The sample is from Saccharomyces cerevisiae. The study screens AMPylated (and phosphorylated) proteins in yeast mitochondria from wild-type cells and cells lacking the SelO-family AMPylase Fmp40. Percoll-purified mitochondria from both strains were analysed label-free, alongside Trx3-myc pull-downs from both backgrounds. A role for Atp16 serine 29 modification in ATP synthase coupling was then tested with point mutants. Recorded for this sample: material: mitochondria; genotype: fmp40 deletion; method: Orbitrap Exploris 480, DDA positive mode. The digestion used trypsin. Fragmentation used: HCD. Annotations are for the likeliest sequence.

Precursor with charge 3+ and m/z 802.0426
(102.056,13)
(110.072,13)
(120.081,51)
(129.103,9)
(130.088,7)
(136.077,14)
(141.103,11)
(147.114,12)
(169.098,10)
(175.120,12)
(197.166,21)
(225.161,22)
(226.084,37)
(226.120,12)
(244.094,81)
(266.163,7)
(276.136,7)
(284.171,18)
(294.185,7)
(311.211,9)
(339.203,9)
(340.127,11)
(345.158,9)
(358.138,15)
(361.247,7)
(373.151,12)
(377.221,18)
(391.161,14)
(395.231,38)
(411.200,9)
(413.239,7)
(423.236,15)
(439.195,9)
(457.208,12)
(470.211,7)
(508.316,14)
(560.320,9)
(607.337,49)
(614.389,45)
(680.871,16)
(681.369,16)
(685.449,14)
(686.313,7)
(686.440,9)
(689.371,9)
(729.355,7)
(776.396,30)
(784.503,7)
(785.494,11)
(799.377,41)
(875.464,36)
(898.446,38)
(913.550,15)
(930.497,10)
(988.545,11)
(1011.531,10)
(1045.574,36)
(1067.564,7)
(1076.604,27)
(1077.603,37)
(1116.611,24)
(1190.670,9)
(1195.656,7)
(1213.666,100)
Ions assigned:
mz,ion
175.120,y1+ +R
423.236,y3+ +TF
799.377,y6+ +NFD
898.446,y7+ +V
1011.531,y8+ +L
244.094,b2+ +EN
358.138,b3+ +N
457.208,b4+ +V
226.084,b2-H2O+
340.127,b3-H2O+
439.195,b4-H2O+
102.056,a1+
120.081,immonium F
136.077,immonium Y
Shortlist:
* ENNVIYSSEENNLVNFDTFR: 0.90
Mods: none; Backbone bonds with an ion: 8 of 19; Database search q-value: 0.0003; Source protein: Glycerol-3-phosphate dehydrogenase, mitochondrial (GUT2, P32191); Position in protein: 554-573; Neutral mass: 2403.106 Da; Stretches of unproven order: E1-N2, I5-N12, N15-D17, T18-F19